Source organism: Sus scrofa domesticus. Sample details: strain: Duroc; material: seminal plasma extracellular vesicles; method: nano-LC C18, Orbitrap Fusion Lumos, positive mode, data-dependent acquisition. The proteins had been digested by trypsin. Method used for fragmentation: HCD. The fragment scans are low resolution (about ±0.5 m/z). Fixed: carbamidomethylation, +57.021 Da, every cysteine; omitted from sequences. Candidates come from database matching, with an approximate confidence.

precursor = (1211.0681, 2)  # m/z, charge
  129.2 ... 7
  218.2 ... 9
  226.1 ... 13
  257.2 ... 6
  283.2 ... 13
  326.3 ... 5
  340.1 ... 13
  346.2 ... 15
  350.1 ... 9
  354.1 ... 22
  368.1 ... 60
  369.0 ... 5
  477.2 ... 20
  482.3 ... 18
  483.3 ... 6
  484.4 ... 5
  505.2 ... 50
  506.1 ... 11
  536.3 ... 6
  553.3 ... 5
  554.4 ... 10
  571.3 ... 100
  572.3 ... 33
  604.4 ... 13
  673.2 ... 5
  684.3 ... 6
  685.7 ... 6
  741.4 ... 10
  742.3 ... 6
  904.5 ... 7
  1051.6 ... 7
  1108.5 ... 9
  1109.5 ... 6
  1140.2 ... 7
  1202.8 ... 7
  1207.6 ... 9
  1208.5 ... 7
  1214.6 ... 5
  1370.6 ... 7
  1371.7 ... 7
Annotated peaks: 218.2 is y2; 346.2 is y4; 571.3 is y6; 684.3 is y7; 741.4 is y8; 904.5 is y9; 1051.6 is y10; 1214.6 is y11; 368.1 is b3; 505.2 is b4; 673.2 is b6; 1108.5 is b10; 1207.6 is b11; 604.4 is b11^2+; 1370.6 is b12; 553.3 is y6-H2O; 554.4 is y6-NH3; 350.1 is b3-H2O; 340.1 is a3; 477.2 is a4; 369.0 is b3 isotope; 506.1 is b4 isotope; 572.3 is y6 isotope; 1109.5 is b10 isotope; 1208.5 is b11 isotope
Assignment: (+27.99)-DSHHPASSFNVYFYGIPQGAKA [85%]
Modifications: formylation on the N-terminus; Formula: C111H153N29O33; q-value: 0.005; Neutral mass: 2420.122 Da; Stretches of unproven order: D1-H3, P5-A6, S7-N10, P17-Q18, G19-A20, K21-A22